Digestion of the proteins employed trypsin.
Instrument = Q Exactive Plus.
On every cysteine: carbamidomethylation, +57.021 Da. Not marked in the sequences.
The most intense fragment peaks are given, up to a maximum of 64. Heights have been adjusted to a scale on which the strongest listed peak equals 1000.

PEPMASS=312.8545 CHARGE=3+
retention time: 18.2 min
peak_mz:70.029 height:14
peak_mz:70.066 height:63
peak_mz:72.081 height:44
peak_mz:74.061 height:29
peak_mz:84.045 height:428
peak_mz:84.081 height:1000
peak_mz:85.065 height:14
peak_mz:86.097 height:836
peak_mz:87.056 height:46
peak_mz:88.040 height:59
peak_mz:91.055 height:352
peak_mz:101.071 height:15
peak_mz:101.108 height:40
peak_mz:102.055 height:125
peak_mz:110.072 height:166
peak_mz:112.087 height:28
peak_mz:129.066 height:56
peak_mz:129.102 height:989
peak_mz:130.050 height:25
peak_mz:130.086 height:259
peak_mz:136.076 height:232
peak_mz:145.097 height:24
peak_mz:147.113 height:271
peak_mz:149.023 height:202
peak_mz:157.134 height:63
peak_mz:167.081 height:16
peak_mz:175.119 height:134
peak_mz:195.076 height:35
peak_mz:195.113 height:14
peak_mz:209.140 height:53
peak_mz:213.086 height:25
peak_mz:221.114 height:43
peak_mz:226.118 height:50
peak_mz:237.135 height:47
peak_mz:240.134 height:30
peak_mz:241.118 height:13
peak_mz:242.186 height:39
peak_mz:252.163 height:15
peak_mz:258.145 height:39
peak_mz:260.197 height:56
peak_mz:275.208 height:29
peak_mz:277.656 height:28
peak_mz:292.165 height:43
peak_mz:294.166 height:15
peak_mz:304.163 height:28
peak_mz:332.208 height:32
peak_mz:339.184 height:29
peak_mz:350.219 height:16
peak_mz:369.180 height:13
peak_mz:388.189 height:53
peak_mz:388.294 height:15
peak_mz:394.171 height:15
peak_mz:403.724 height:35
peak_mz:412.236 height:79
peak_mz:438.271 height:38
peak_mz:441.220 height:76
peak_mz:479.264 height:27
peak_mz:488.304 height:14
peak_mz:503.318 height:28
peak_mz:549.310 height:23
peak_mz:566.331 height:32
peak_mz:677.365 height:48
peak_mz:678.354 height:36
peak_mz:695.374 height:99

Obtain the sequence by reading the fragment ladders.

The precursor m/z of 312.8545 at charge 3+ translates to a neutral mass of 935.542 Da.

y ladder, read from the C-terminal end, beginning with water plus a proton (19.018):
y1 147.113: +128.095 = K
y2 275.208: +128.095 = K
y3 438.271: +163.063 = Y
y4 566.331: +128.060 = Q
y5 695.374: +129.043 = E
Beyond the last y ion, up to the whole peptide (MH+): 241.17 = a gap that could be K + L/I

What the steps support is [gap 241.17]EQYKK; they leave the rest open.

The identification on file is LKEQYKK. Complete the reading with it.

241.17 Da is LK, whose residues add up to 241.179.
Peptide mass: 935.544 Da (calculated).

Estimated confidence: 99%
Interpreted peaks: 74.061 (y1(2+)), 84.045 (Imm-E-H2O), 84.081 (Imm-K-NH3), 86.097 (Imm-L/I), 101.071 (Imm-Q), 101.108 (Imm-K), 102.055 (Imm-E), 129.102 (y1-H2O), 130.086 (y1-NH3), 136.076 (Imm-Y), 147.113 (y1), 242.186 (b2), 275.208 (y2), 339.184 (y5-H2O(2+)), 403.724 (y6-NH3(2+)), 412.236 (y6(2+)), 438.271 (y3), 549.310 (y4-NH3), 566.331 (y4), 677.365 (y5-H2O), 695.374 (y5)